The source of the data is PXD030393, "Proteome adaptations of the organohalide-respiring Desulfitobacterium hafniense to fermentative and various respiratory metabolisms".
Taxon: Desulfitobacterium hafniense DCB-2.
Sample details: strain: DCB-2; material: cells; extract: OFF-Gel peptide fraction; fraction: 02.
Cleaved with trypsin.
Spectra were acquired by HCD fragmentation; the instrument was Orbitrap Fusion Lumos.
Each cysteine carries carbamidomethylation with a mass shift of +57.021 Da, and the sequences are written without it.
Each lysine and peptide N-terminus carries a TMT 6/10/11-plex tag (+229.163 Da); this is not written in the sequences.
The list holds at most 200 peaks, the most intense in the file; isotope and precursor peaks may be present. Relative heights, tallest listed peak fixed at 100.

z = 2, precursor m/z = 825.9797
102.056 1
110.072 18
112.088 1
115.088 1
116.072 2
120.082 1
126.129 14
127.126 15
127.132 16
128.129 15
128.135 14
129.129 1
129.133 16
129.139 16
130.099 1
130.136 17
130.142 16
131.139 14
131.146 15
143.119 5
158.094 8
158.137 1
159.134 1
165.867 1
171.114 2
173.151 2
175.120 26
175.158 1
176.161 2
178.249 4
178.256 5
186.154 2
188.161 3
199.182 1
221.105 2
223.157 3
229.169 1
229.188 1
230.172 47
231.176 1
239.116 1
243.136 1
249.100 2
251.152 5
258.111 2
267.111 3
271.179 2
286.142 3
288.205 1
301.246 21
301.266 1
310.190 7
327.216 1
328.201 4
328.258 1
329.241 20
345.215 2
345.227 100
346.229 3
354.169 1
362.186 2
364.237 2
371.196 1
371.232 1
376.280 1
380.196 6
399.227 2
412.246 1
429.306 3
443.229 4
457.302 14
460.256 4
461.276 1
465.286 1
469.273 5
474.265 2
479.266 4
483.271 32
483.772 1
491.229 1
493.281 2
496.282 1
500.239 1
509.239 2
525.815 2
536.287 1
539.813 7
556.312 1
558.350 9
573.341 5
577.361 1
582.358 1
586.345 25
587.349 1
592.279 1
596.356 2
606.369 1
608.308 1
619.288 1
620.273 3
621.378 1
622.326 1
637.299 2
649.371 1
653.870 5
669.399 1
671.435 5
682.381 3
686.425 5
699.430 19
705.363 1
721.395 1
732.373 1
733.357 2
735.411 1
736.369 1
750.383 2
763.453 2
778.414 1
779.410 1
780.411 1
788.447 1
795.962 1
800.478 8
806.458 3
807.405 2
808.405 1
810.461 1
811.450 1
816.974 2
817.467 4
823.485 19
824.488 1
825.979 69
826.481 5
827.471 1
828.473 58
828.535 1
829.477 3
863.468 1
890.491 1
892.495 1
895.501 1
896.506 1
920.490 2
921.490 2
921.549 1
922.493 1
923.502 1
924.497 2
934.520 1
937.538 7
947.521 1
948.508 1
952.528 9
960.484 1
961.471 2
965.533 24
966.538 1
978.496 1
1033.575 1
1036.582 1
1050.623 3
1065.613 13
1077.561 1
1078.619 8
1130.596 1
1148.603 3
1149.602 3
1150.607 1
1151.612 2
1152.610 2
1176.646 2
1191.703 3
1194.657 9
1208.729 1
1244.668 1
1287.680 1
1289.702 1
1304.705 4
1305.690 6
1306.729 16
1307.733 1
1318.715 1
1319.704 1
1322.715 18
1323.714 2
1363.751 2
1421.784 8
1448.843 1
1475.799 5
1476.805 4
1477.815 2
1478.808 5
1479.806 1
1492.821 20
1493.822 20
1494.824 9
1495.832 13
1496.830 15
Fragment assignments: y1+ at 175.120, y2+ at 288.205, y3+ at 345.227, y4+ at 460.256, y5+ at 573.341, y6+ at 686.425, y7+ at 823.485, y7++ at 412.246, y8+ at 952.528, y9+ at 1065.613, y10+ at 1194.657, y11+ at 1322.715, b1+ at 329.241, b2+ at 457.302, b3+ at 586.345, b4+ at 699.430, b5+ at 828.473, b6+ at 965.533, b6++ at 483.271, b7+ at 1078.619, b7++ at 539.813, b8+ at 1191.703, b8++ at 596.356, b9+ at 1306.729, b9++ at 653.870, b10+ at 1363.751, b10++ at 682.381, y1-NH3+ at 158.094, y2-NH3+ at 271.179, y3-H2O+ at 327.216, y3-NH3+ at 328.201, y4-NH3+ at 443.229, y5-NH3+ at 556.312, y6-NH3+ at 669.399, y7-NH3+ at 806.458, y8-H2O+ at 934.520, y10-H2O+ at 1176.646, y11-H2O+ at 1304.705, y11-NH3+ at 1305.690, b5-H2O+ at 810.461, b5-NH3+ at 811.450, b6-H2O+ at 947.521, b6-NH3+ at 948.508, b6-H2O++ at 474.265, b9-NH3+ at 1289.702, a1+ at 301.246, a2+ at 429.306, a3+ at 558.350, a4+ at 671.435, a5+ at 800.478, a6+ at 937.538, a7+ at 1050.623, precursor-H2O++ at 816.974, precursor-NH3++ at 817.467, precursor++ at 825.979, internal-GL-CO at 143.119, internal-GL at 171.114, internal-HL-CO at 223.157, internal-EH-CO at 239.116, internal-EL at 243.136, internal-EH-H2O at 249.100, internal-HL at 251.152, internal-QE at 258.111, internal-EH at 267.111, internal-IDG at 286.142, internal-LEH-H2O at 362.186, internal-HLI at 364.237, internal-QEL at 371.196, internal-LEH at 380.196, internal-LIDG at 399.227, internal-HLID at 479.266, internal-LEHL at 493.281, internal-QELE at 500.239, internal-ELEH at 509.239, Imm-E at 102.056, Imm-H at 110.072, Imm-R-NH3 at 112.088, tag ion at 230.172, reporter ion at 126.129, reporter ion at 127.126, reporter ion at 127.132, reporter ion at 128.129, reporter ion at 128.135, reporter ion at 129.129, reporter ion at 129.133, reporter ion at 129.139, reporter ion at 130.136, reporter ion at 130.142, reporter ion at 131.139, reporter ion at 131.146, tag ion isotope at 231.176, y3+ isotope at 346.229, b6++ isotope at 483.772, b3+ isotope at 587.349, y7+ isotope at 824.488, precursor++ isotope at 826.481, b5+ isotope at 829.477, b6+ isotope at 966.538, b9+ isotope at 1307.733, y11+ isotope at 1323.714
Possible identities:
#1 VQELEHLIDGLR, 99%
Modifications: only the fixed ones; Chemical formula: C70[13C]4H124N19[15N]O22; Calculated mass: 1649.9304 Da; Precursor error: +8.8 ppm; Bonds covered: 11 of 11; Protein match: Uncharacterized protein (Dhaf_2990, B8FYU0); Taxon: Desulfitobacterium hafniense; Measured neutral mass: 1649.945 Da; Residues whose order the peaks leave open: none